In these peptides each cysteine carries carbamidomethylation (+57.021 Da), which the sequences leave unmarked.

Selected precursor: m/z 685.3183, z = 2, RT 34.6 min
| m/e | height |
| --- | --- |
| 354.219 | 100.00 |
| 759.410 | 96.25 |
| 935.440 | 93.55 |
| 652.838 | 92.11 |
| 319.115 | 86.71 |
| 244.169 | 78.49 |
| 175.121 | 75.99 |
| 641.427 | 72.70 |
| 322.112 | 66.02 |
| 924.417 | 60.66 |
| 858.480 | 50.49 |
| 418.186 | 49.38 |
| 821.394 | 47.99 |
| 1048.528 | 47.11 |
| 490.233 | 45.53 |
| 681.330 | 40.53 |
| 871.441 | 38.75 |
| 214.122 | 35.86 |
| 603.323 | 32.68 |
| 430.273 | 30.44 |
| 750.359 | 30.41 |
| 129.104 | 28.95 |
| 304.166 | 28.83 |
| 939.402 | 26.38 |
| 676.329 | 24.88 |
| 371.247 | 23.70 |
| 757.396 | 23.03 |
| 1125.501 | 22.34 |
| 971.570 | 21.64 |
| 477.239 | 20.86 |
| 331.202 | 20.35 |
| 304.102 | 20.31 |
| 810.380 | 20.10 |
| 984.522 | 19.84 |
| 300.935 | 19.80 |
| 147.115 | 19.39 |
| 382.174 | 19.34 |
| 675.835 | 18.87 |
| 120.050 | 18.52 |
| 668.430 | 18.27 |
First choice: SSM[+15.9949]INAM[+15.9949]LGEER, 99%
Elemental formula: C53H92N16O22S2 | Calculated monoisotopic mass: 1368.6014 Da | Error: +15.1 ppm | Share of listed intensity explained: 34% | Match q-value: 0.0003 | Observed mass: 1368.622 Da | Residues the ladder does not order: S1-M3, G9-E10
Annotated peaks: y1 (175.121), b3-H2O (304.102), y2 (304.166), b3 (322.112), y4 (490.233), y5 (603.323), y6 (750.359), y7-CH4SO (757.396), y7 (821.394), y8-CH4SO (871.441), y8 (935.440), y9-CH4SO (984.522), y9 (1048.528)
Looks chimeric with: ERLDYM[+15.9949]DVSPK, 2+, precursor 684.84. Ions: y1 (147.115), y2 (244.169), y3 (331.202), y4 (430.273), b7 (939.402), b9 (1125.501)

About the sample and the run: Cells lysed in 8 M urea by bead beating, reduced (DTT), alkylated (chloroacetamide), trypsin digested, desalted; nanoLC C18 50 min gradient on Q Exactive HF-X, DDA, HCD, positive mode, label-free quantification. Sample details: material: bacterial cells; medium: meat simulation medium; time: exponential growth phase. Digestion of the proteins employed trypsin. Instrument: Q Exactive HF-X, HCD.